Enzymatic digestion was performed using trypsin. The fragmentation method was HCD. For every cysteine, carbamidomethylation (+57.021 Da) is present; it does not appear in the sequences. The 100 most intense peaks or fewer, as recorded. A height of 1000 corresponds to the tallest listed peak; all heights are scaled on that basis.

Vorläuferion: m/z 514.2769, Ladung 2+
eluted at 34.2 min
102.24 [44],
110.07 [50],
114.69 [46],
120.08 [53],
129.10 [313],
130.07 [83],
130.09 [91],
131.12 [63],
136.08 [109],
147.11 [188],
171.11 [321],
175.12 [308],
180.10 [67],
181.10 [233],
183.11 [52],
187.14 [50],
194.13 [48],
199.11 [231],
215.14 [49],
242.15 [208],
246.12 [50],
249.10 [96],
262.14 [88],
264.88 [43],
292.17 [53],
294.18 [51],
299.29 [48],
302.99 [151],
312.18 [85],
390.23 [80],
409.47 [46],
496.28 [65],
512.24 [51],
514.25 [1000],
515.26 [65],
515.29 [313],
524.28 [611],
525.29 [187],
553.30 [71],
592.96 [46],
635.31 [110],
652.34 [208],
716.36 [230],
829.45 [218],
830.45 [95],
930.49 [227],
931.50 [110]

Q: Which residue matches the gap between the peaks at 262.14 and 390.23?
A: The gap is 128.09, which matches lysine (K), residue mass 128.09.

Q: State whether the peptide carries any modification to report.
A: Modifications to report: none.

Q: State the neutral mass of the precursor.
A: That works out to 1026.539 Da: (m/z − 1.00728) × 2.

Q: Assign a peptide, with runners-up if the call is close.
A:
* PTLYYKDK (0.99)

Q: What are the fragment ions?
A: y1-H2O = 129.10, y1-NH3 = 130.09, immonium Y = 136.08, y1 = 147.11, a2 = 171.11, b2-H2O = 181.10, internal-TL-CO = 187.14, b2 = 199.11, internal-TL = 215.14, y2 = 262.14, internal-YK = 292.17, b3-H2O = 294.18, y3 = 390.23, y4 = 553.30, y5 = 716.36, y6 = 829.45, y6 isotope = 830.45, y7 = 930.49, y7 isotope = 931.50

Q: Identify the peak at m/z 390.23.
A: Ion y3 is the peak at m/z 390.23: the last 3 residues (KDK), charge 1+.

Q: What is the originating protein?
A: Beta-2-glycoprotein 1 (APOH, P02749), residues 222 to 229.

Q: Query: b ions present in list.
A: b2.

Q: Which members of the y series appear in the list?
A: y1, y2, y3, y4, y5, y6 and y7.